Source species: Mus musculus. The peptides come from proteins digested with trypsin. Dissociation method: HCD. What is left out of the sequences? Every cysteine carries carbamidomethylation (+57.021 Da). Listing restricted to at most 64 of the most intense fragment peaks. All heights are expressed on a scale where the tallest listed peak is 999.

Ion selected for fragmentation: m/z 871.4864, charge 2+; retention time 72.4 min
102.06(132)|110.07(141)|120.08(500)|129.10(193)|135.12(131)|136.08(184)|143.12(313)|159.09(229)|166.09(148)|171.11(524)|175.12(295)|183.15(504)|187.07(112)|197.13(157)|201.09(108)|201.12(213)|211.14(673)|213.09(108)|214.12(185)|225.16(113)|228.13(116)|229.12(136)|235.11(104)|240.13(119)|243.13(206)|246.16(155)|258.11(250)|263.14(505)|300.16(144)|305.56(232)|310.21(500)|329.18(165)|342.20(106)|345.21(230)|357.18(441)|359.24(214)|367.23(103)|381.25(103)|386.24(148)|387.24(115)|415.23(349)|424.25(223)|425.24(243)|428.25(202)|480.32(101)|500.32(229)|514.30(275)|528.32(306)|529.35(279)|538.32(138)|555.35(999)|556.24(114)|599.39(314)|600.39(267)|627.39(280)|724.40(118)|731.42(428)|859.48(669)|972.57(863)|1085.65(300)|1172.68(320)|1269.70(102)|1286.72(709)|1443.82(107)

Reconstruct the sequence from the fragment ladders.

The precursor ion at m/z 871.4864 carries charge 2+, so its neutral mass is 1740.958 Da.

y series | from C-terminus | start H2O + H+ (19.018):
y1 175.12: +156.10 = R
y2 246.16: +71.04 = A
y3 359.24: +113.08 = L/I
y5 529.35: +170.11 = perhaps A + V, or G + L/I (order unknown)
y6 600.39: +71.04 = A
y7 731.42: +131.03 = M
y8 859.48: +128.06 = Q
y9 972.57: +113.09 = L/I
y10 1085.65: +113.08 = L/I
y11 1172.68: +87.03 = S
y12 1286.72: +114.04 = N
MH+ - last y ion: 455.25 = an unassigned stretch

The b-ion series, read from the N-terminus, with a start of 1.007 (one proton):
b2 171.11: +170.10 = perhaps A + V, or G + L/I (order unknown)
b3 300.16: +129.05 = E
b4 357.18: +57.02 = G

From b 357.18, y 1286.72 and the neutral mass: 99.07 = V

Combined: [170.10 Da]EGVNSLLQMA[170.11 Da]LAR. These steps give only the mass of each gap. Leu and Ile weigh the same, so both are written L.

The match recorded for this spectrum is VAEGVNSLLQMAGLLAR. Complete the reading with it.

The gap of 170.10 is VA, calculated 170.106.
The gap of 170.11 is GL, calculated 170.106.
The peptide's calculated mass is 1740.956 Da.

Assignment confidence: high
Explained peaks: 175.12 y1 +R, 246.16 y2 +A, 359.24 y3 +L, 529.35 y5 +GL, 600.39 y6 +A, 731.42 y7 +M, 859.48 y8 +Q, 972.57 y9 +L, 1085.65 y10 +L, 1172.68 y11 +S, 1286.72 y12 +N, 171.11 b2 +VA, 300.16 b3 +E, 357.18 b4 +G, 1269.70 y12-17, 143.12 a2, 329.18 a4, 258.11 internal AEG, 428.25 internal NSLL, 102.06 E immonium